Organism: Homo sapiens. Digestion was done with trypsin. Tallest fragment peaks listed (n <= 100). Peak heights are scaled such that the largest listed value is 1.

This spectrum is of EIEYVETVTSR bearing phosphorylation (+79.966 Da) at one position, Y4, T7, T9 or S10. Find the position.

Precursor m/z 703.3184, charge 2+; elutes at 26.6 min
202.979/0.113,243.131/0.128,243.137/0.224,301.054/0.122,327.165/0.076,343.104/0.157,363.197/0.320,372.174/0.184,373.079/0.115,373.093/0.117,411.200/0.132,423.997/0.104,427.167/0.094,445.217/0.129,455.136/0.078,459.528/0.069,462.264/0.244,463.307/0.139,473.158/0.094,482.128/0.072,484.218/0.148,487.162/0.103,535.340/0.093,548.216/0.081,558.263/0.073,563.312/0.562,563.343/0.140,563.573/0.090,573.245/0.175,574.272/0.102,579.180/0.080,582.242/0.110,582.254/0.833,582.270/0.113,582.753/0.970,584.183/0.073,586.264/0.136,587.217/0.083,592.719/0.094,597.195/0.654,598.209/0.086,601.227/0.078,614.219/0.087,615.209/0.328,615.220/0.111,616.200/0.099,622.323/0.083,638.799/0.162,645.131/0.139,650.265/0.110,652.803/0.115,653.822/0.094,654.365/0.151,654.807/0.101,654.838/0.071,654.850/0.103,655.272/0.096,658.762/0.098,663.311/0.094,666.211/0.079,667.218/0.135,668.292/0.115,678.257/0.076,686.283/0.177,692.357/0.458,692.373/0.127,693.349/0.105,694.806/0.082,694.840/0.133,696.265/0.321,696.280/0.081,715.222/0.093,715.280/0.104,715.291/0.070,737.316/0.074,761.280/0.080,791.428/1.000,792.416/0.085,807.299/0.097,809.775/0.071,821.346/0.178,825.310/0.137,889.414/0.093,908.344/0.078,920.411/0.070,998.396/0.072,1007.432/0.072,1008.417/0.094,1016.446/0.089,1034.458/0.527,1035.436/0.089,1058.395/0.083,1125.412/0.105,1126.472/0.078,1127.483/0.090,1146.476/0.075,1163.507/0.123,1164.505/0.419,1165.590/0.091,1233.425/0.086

The modified residue is Y4: EIEY(+79.97)VETVTSR. Putting the modification on Y4 matches y5 at 563.312, y6 at 692.357 and y7 at 791.428; putting it on T7 does not. Supporting ion data: y5 at 563.312, y6 at 692.357 and y7 at 791.428. Fit: Y4, not T9. The evidence from y5 at 563.312, y6 at 692.357 and y7 at 791.428 fits Y4 and not S10.

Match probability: 0.99
Labelled peaks: {"363.197": "y3", "462.264": "y4", "563.312": "y5", "692.357": "y6", "791.428": "y7", "1034.458": "y8", "1163.507": "y9", "582.254": "y9^2", "638.799": "y10^2", "243.131": "b2", "372.174": "b3", "615.209": "b4", "1016.446": "y8-H2O", "1146.476": "y9-NH3", "573.245": "y9-H2O^2", "597.195": "b4-H2O", "696.265": "b5-H2O", "825.310": "b6-H2O", "1126.472": "b9-H2O", "694.806": "p-NH3^2", "343.104": "Y(+79.97)V internal", "373.079": "EY(+79.97) internal", "582.753": "y9^2 iso1", "1127.483": "b9-H2O iso1"}